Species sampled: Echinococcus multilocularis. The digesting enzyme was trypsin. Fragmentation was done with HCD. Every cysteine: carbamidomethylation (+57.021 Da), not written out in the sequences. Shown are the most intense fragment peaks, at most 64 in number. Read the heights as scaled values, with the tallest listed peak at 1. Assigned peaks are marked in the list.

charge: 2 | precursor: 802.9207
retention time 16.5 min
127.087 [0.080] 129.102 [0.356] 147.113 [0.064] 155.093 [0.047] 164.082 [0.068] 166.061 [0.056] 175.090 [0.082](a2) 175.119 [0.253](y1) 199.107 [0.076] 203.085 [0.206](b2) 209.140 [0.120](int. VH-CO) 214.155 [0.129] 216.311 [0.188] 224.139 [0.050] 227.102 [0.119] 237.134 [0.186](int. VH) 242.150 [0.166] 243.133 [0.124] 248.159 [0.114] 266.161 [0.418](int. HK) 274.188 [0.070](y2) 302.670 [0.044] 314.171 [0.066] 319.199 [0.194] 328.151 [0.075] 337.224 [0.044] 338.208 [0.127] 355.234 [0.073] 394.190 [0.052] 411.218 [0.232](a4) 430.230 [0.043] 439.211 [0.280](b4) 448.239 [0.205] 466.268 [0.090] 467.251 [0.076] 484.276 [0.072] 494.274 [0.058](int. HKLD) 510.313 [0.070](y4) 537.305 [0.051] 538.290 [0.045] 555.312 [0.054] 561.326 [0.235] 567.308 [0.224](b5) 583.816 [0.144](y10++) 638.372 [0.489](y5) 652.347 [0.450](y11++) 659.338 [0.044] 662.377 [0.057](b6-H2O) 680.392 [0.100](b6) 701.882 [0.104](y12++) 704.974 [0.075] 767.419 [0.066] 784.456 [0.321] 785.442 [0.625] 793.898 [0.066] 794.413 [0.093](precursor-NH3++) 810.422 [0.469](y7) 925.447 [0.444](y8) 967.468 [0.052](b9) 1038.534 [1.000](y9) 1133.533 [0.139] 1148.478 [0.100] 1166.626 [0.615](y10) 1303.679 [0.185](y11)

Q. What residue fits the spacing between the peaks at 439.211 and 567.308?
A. The difference is 128.097, which corresponds to lysine (K), residue mass 128.095.

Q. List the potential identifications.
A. AMVHKLDGDQHVVR 99%